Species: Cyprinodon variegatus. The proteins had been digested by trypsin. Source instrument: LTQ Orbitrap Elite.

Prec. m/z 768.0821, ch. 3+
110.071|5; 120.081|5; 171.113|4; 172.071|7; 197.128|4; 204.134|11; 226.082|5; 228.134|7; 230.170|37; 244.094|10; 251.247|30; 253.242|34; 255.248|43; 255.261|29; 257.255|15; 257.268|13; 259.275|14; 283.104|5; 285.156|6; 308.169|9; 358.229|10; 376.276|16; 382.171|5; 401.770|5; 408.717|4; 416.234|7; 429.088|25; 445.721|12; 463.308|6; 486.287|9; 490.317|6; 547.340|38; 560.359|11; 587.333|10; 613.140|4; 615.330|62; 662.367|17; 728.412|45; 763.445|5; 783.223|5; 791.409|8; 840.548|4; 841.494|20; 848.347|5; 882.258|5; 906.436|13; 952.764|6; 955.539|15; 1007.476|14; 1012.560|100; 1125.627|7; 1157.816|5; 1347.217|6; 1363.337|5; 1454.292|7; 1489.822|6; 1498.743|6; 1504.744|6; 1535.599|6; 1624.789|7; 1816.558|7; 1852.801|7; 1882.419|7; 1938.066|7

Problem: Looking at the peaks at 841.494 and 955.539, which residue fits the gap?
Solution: Here the gap is 114.045, a match for asparagine (N) with its residue mass of 114.043.

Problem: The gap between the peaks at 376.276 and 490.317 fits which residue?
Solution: It works out to 114.041, which fits asparagine (N) (residue mass 114.043).

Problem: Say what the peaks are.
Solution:
376.28	y1
490.32	y2
547.34	y3
662.37	y4
791.41	y5
906.44	y6
1007.48	y7
358.23	b1
486.29	b2
615.33	b3
728.41	b4
841.49	b5
955.54	b6
1012.56	b7
587.33	a3
171.11	internal GI
172.07	internal NG
228.13	internal LN
285.16	internal LNG
230.17	cleaved tag

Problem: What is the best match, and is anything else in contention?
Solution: (tmt)-QQEILNGIAVTDEN(deam)GNK(tmt) (confident)